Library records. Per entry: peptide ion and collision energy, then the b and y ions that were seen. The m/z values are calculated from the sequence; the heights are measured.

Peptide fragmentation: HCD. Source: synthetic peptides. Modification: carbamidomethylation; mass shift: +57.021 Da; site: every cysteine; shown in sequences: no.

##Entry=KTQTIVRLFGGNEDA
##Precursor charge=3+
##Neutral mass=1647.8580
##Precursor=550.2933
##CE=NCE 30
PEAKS
205.082,57 <y2>
230.150,5 <b2>
358.208,3 <b3>
414.259,13 <b7²⁺>
459.256,9 <b4>
470.801,11 <b8²⁺>
544.335,30 <b9²⁺>
572.340,8 <b5>
572.846,22 <b10²⁺>
601.356,30 <b11²⁺>
658.378,100 <b12²⁺>
722.899,82 <b13²⁺>
780.412,62 <b14²⁺>
827.510,3 <b7>
940.594,5 <b8>
$$$$

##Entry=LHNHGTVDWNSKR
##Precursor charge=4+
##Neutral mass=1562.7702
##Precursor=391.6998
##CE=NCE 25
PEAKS
152.111,1 <y2²⁺>
175.119,18 <y1>
195.627,8 <y3²⁺>
251.150,27 <b2>
251.630,24 <b4²⁺>
252.648,6 <y4²⁺>
269.137,1 <y6³⁺>
280.140,13 <b5²⁺>
292.144,1 <b8³⁺>
302.159,1 <y7³⁺>
303.214,14 <y2>
330.664,14 <b6²⁺>
335.842,1 <y8³⁺>
345.688,69 <y5²⁺>
354.170,2 <b9³⁺>
354.849,1 <y9³⁺>
365.193,5 <b3>
380.198,7 <b7²⁺>
390.246,65 <y3>
400.535,6 <y10³⁺>
403.201,29 <y6²⁺>
421.195,4 <b11³⁺>
437.712,55 <b8²⁺>
438.550,35 <y11³⁺>
452.735,30 <y7²⁺>
463.893,1 <b12³⁺>
484.236,100 <y12³⁺>
502.252,4 <b4>
503.259,15 <y8²⁺>
504.289,37 <y4>
530.752,4 <b9²⁺>
531.770,27 <y9²⁺>
559.274,1 <b5>
587.773,2 <b10²⁺>
600.299,8 <y10²⁺>
631.289,1 <b11²⁺>
657.321,5 <y11²⁺>
660.321,3 <b6>
690.368,14 <y5>
759.390,1 <b7>
805.395,20 <y6>
874.417,5 <b8>
904.464,4 <y7>
1005.511,1 <y8>
1060.496,1 <b9>
1062.533,1 <y9>
$$$$

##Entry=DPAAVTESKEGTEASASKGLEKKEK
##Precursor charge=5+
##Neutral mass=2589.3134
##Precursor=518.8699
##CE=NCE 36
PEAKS
147.113,100 <y1>
213.087,48 <b2>
266.676,4 <y4²⁺>
276.155,17 <y2>
284.124,51 <b3>
355.161,46 <b4>
373.224,5 <y10³⁺>
402.235,10 <y11³⁺>
404.250,15 <y3>
416.250,5 <y7²⁺>
425.914,5 <y12³⁺>
454.230,15 <b5>
480.298,5 <y8²⁺>
523.814,27 <y9²⁺>
532.345,8 <y4>
559.332,23 <y10²⁺>
602.848,41 <y11²⁺>
636.341,20 <y18³⁺>
638.367,29 <y12²⁺>
679.355,8 <y19³⁺>
713.038,22 <y20³⁺>
781.923,8 <y15²⁺>
831.493,18 <y7>
846.444,13 <y16²⁺>
$$$$

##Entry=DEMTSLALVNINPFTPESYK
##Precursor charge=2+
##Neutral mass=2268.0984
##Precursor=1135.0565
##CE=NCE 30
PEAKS
147.113,8 <y1>
245.077,21 <b2>
310.176,6 <y2>
376.117,8 <b3>
397.208,12 <y3>
477.165,6 <b4>
564.197,2 <b5>
623.304,100 <y5>
677.281,3 <b6>
724.351,19 <y6>
748.318,20 <b7>
861.402,7 <b8>
968.472,42 <y8>
1082.515,29 <y9>
1187.598,5 <b11>
1195.599,6 <y10>
1309.642,19 <y11>
1408.711,11 <y12>
1521.795,6 <y13>
1592.832,3 <y14>
$$$$

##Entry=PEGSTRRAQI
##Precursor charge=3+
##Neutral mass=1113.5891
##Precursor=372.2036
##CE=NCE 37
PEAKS
132.102,22 <y1>
227.103,23 <b2>
284.124,6 <b3>
444.754,58 <y8²⁺>
487.299,17 <y4>
509.275,100 <y9²⁺>
$$$$

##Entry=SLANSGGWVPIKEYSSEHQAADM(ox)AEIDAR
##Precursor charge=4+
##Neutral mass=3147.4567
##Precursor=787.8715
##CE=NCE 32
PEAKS
175.119,11 <y1>
201.123,100 <b2>
246.156,75 <y2>
272.160,20 <b3>
361.183,8 <y3>
386.203,4 <b4>
473.235,4 <b5>
474.267,10 <y4>
603.310,8 <y5>
672.304,15 <y12²⁺>
674.347,13 <y6>
689.641,2 <y18³⁺>
727.336,2 <y19³⁺>
738.359,7 <b21³⁺>
759.687,13 <y20³⁺>
792.709,3 <y21³⁺>
821.382,12 <y7>
823.857,5 <y15²⁺>
849.392,6 <b24³⁺>
873.743,3 <y23³⁺>
892.406,4 <b25³⁺>
892.750,13 <y24³⁺>
921.761,13 <y25³⁺>
936.409,17 <y8>
959.775,11 <y26³⁺>
969.910,9 <y17²⁺>
983.454,22 <y27³⁺>
1007.446,15 <y9>
1033.958,9 <y18²⁺>
1071.516,6 <b20²⁺>
1078.483,16 <y10>
1090.500,4 <y19²⁺>
1107.035,30 <b21²⁺>
1139.026,55 <y20²⁺>
1188.560,8 <y21²⁺>
1206.542,8 <y11>
1343.601,3 <y12>
$$$$

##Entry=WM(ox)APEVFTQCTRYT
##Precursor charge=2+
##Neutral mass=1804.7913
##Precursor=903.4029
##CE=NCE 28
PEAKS
334.122,62 <b2>
405.159,38 <b3>
439.230,6 <y3>
540.278,6 <y4>
700.308,13 <y5>
701.327,22 <y11²⁺>
730.323,9 <b6>
736.846,15 <y12²⁺>
828.367,16 <y6>
877.391,3 <b7>
929.415,32 <y7>
1076.483,50 <y8>
1175.551,20 <y9>
1304.594,9 <y10>
1401.647,100 <y11>
1472.684,64 <y12>
$$$$

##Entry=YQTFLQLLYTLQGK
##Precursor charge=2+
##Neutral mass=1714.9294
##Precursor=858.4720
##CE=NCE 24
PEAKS
147.113,6 <y1>
204.134,23 <y2>
292.129,91 <b2>
332.193,22 <y3>
393.177,34 <b3>
445.277,17 <y4>
540.245,10 <b4>
546.325,39 <y5>
588.853,3 <y10²⁺>
653.329,17 <b5>
709.388,69 <y6>
712.911,5 <y12²⁺>
776.940,6 <y13²⁺>
781.388,11 <b6>
822.472,64 <y7>
894.472,16 <b7>
935.556,67 <y8>
1007.556,17 <b8>
1063.615,74 <y9>
1170.619,12 <b9>
1176.699,62 <y10>
1271.667,5 <b10>
1323.767,52 <y11>
1424.815,100 <y12>
1512.810,5 <b12>
$$$$

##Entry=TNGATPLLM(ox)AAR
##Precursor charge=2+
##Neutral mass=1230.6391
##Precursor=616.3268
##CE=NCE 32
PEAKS
175.119,6 <y1>
216.098,27 <b2>
246.156,2 <y2>
273.119,32 <b3>
317.193,5 <y3>
344.156,11 <b4>
394.228,23 <y7²⁺>
444.752,7 <y8²⁺>
445.204,4 <b5>
464.229,8 <y4>
508.781,1 <y10²⁺>
577.313,12 <y5>
690.397,7 <y6>
787.449,100 <y7>
888.497,27 <y8>
959.534,7 <y9>
1016.556,21 <y10>
1130.599,1 <y11>
$$$$

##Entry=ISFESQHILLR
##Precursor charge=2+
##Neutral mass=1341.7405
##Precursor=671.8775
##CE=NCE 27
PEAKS
175.119,19 <y1>
201.123,14 <b2>
288.203,12 <y2>
326.219,2 <y5²⁺>
348.192,3 <b3>
401.287,24 <y3>
433.764,10 <y7²⁺>
477.234,6 <b4>
498.285,16 <y8²⁺>
514.371,19 <y4>
564.266,2 <b5>
571.819,73 <y9²⁺>
615.336,100 <y10²⁺>
651.430,33 <y5>
692.325,2 <b6>
779.489,17 <y6>
829.384,11 <b7>
866.521,46 <y7>
942.468,11 <b8>
995.563,27 <y8>
1055.552,8 <b9>
1142.632,19 <y9>
1168.636,6 <b10>
1229.664,15 <y10>
$$$$

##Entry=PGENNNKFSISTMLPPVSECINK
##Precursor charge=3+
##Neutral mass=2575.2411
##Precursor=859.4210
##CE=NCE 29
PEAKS
147.113,4 <y1>
155.081,1 <b2>
261.156,3 <y2>
284.124,4 <b3>
473.737,2 <y8²⁺>
512.210,2 <b5>
522.263,62 <y9²⁺>
534.270,4 <y4>
551.270,2 <b10²⁺>
626.253,3 <b6>
645.310,5 <b12²⁺>
710.830,4 <b13²⁺>
750.345,7 <y6>
754.348,3 <b7>
767.372,4 <b14²⁺>
849.413,4 <y7>
901.416,5 <b8>
946.466,20 <y8>
988.448,2 <b9>
1043.519,100 <y9>
1101.532,4 <b10>
1156.603,10 <y10>
1158.554,3 <b21²⁺>
1188.564,3 <b11>
1287.644,3 <y11>
1289.612,2 <b12>
1420.653,4 <b13>
1533.737,7 <b14>
$$$$